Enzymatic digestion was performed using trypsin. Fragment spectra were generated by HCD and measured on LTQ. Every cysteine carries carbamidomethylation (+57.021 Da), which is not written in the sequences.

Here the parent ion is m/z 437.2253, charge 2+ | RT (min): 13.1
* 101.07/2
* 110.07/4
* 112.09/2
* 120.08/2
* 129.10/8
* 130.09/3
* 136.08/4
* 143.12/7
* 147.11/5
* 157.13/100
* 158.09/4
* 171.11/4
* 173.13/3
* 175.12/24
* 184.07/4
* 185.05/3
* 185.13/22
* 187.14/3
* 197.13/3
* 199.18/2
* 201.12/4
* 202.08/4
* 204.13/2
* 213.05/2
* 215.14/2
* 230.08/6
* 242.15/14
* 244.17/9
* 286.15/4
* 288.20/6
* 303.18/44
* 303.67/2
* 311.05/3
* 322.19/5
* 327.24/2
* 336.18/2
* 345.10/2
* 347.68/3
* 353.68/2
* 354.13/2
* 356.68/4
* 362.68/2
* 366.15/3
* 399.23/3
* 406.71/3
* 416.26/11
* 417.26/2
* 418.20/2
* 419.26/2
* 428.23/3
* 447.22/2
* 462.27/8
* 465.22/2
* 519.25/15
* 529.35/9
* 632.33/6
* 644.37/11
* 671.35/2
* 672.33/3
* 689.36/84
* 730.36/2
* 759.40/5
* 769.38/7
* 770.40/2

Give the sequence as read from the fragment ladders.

With m/z 437.2253 and charge 2+, the precursor has a neutral mass of 872.436 Da.

y-ion series, C-terminus onward, starting at 19.018 (water plus a proton):
y1 175.12: +156.10 = R
y2 288.20: +113.08 = L/I
y3 416.26: +128.06 = Q
y4 529.35: +113.09 = L/I
y5 644.37: +115.02 = D
y6 759.40: +115.03 = D
End of the y ladder to MH+: 114.04 = N

b-ion ladder, read starting at the N-terminus, from a single proton (1.007):
b2 230.08: +229.07 = a gap that could be D + N
b3 345.10: +115.02 = D

Match: NDDIQLR, calculated mass 872.435 Da. Caveat: nothing in these steps tells L from I.

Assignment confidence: confident
Identified fragments:
101.07 immonium Q
112.09 immonium R-NH3
158.09 y1-NH3+
175.12 y1+
202.08 a2+
213.05 b2-NH3+
230.08 b2+
288.20 y2+
345.10 b3+
399.23 y3-NH3+
416.26 y3+
529.35 y4+
644.37 y5+
759.40 y6+